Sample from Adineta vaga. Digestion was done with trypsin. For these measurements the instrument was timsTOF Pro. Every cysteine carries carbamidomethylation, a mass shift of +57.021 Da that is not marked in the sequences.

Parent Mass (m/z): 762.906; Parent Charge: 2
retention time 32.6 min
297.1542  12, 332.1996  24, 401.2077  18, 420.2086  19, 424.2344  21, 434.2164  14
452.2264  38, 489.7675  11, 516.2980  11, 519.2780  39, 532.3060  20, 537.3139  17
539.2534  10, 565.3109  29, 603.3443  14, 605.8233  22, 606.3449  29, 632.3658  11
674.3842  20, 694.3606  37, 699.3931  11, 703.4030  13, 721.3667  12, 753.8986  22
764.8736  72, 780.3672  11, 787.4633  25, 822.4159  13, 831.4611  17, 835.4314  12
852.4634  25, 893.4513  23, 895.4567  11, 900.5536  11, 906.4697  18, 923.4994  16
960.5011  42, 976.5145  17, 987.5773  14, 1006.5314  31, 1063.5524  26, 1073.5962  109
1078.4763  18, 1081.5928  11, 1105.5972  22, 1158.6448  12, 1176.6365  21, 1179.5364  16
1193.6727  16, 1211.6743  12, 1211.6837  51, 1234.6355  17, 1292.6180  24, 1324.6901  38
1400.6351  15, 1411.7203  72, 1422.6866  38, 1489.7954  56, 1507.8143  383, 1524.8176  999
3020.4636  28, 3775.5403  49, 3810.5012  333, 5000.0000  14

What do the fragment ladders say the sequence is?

A precursor at m/z 762.906 with charge 2+ means a neutral mass of 1523.797 Da.

The y-ion series, read from the C-terminus, with a start of 19.018 (water plus a proton):
y ion 420.2086: +401.1908 = residues not identified by this step
y ion 519.2780: +99.0694 = V
y ion 632.3658: +113.0878 = L/I
y ion 703.4030: +71.0372 = A
y ion 831.4611: +128.0581 = Q
y ion 960.5011: +129.0400 = E
y ion 1073.5962: +113.0951 = L/I
y ion 1324.6901: +251.0939 = a gap consistent with H + N
y ion 1411.7203: +87.0302 = S
From: last y ion; to: whole peptide (MH+); difference: 113.08 = L/I

The b-ion series, read from the N-terminus, with a start of 1.007 (one proton):
b ion 452.2264: +451.2191 = residues not identified by this step
b ion 565.3109: +113.0845 = L/I
b ion 694.3606: +129.0497 = E
b ion 822.4159: +128.0553 = Q
b ion 893.4513: +71.0354 = A
b ion 1006.5314: +113.0801 = L/I
b ion 1105.5972: +99.0658 = V
b ion 1234.6355: +129.0383 = E
Last b ion to MH+ minus water: 272.16 = residues not identified by this step

Partial sequence: LS[251.0939 Da]LEQALVE[272.16 Da]. L is written for L/I.

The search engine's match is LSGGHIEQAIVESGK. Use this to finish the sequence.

GGH accounts for the 251.0939 gap (calc. 251.102).
SGK accounts for the 272.16 gap (calc. 272.148).
The whole peptide comes to 1523.794 Da, against 1523.797 measured.

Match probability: 99%
Labelled peaks: 297.1542 is b4-H2O | 420.2086 is y4 | 424.2344 is a5 | 434.2164 is b5-H2O | 452.2264 is b5 | 519.2780 is y5 | 537.3139 is a6 | 565.3109 is b6 | 605.8233 is y11^2 | 632.3658 is y6 | 694.3606 is b7 | 703.4030 is y7 | 753.8986 is parent-H2O^2 | 822.4159 is b8 | 831.4611 is y8 | 893.4513 is b9 | 960.5011 is y9 | 1006.5314 is b10 | 1073.5962 is y10 | 1105.5972 is b11 | 1234.6355 is b12 | 1324.6901 is y13 | 1411.7203 is y14